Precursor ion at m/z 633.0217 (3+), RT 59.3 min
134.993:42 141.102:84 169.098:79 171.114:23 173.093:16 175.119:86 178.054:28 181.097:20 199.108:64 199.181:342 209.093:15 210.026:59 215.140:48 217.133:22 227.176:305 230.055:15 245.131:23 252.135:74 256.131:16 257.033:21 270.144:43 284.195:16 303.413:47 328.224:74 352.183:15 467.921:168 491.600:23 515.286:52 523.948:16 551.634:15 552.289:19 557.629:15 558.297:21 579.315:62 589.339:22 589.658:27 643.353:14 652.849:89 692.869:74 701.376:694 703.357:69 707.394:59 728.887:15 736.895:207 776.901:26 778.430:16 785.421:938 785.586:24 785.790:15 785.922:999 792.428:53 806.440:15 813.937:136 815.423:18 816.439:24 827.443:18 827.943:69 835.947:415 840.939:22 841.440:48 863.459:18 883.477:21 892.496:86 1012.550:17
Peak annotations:
141.102 PA-CO internal
169.098 PA internal
171.114 TP-CO internal
175.119 y1
181.097 TP-H2O internal
199.108 TP internal
199.181 a2
215.140 LT internal
217.133 PF-CO internal
227.176 b2
245.131 PF internal
252.135 TPA-H2O internal
270.144 TPA internal
328.224 b3
352.183 y7++
515.286 y10++
523.948 y15+++
557.629 y16+++
579.315 y11++
589.339 b11-NH3++
652.849 y12++
692.869 y13-NH3++
701.376 y13++
703.357 y7
736.895 y14++
776.901 y15-NH3++
785.421 y15++
785.922 y15++ isotope
816.439 y8
835.947 y16++
883.477 y17-H2O++
892.496 y17++
Candidates:
1. ILTPAPFQGRLPAGTMAR	99%
PTMs: none
Formula: C85H141N25O22S

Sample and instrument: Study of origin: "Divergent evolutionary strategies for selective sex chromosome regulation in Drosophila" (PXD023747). Sample species: Drosophila virilis. Recorded for this sample: treatment: FLAG pull-down of MSL2vir-FLAG; extract: anti-FLAG affinity purification, on-bead tryptic digest. The proteins were cleaved with trypsin. Recorded with HCD fragmentation (instrument: Q Exactive HF).